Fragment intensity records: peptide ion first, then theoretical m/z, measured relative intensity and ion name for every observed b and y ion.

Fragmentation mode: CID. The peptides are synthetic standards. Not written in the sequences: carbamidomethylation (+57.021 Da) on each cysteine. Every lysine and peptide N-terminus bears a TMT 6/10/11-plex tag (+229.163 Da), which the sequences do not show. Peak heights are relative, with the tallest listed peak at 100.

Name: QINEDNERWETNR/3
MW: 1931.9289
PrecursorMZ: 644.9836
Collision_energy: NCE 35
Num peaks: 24
289.162 2 y2
358.229 14 b1
390.210 23 y3
431.220 21 y6++
471.313 12 b2
495.741 4 y7++
519.252 11 y4
552.763 100 y8++
585.356 12 b3
610.276 45 y9++
614.810 24 b8++
674.797 3 y10++
705.331 24 y5
707.849 6 b9++
714.398 26 b4
731.819 10 y11++
772.371 56 b10++
788.361 20 y12++
822.894 11 b11++
829.425 84 b5
879.916 57 b12++
943.468 5 b6
1072.511 9 b7
1104.518 1 y8

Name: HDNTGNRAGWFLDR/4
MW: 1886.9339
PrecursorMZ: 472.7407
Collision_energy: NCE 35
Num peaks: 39
175.119 14 y1
184.118 5 b1++
202.119 1 y3++
241.632 15 b2++
275.653 13 y4++
290.146 15 y2
298.653 36 b3++
340.851 1 y8+++
342.176 1 b7+++
349.177 12 b4++
365.855 1 b8+++
367.229 23 b1
368.692 9 y5++
377.688 3 b5++
378.865 2 y9+++
384.862 3 b9+++
403.230 33 y3
431.555 4 y11+++
434.709 3 b6++
446.888 9 b10+++
482.256 15 b2
495.911 12 b11+++
507.911 2 y13+++
510.772 3 y8++
512.760 2 b7++
533.606 1 b12+++
548.278 2 b8++
550.298 22 y4
567.794 27 y9++
571.948 12 b13+++
576.789 9 b9++
596.299 100 b3
646.828 56 y11++
669.829 19 b10++
703.850 21 y12++
736.378 3 y5
743.363 12 b11++
761.363 2 y13++
793.399 1 y6

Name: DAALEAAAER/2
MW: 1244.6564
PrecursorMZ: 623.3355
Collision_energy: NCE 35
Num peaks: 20
175.119 5 y1
304.162 3 y2
345.197 48 b1
375.199 5 y3
415.722 3 y8++
416.234 23 b2
446.236 9 y4
451.241 1 y9++
487.271 53 b3
517.273 92 y5
600.355 57 b4
646.315 17 y6
729.398 100 b5
759.400 26 y7
800.435 54 b6
830.437 32 y8
871.472 53 b7
901.474 70 y9
942.509 38 b8
1071.552 56 b9

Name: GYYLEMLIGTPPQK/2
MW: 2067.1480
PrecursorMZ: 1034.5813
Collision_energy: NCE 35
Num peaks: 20
376.276 6 y1
450.255 3 b2
485.300 1 y7++
504.334 6 y2
601.387 8 y3
613.318 11 b3
698.440 100 y4
726.402 10 b4
799.488 10 y5
855.445 28 b5
856.509 47 y6
969.593 17 y7
986.485 25 b6
1082.677 6 y8
1099.570 41 b7
1212.654 56 b8
1213.718 27 y9
1269.675 11 b9
1342.760 11 y10
1370.723 38 b10

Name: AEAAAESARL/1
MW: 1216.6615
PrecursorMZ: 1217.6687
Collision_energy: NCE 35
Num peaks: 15
359.240 1 y3
430.250 23 b2
446.272 28 y4
501.287 30 b3
572.324 45 b4
575.315 3 y5
643.361 45 b5
646.352 7 y6
717.389 8 y7
772.404 80 b6
788.426 100 y8
859.436 46 b7
917.469 6 y9
930.473 33 b8
1086.574 72 b9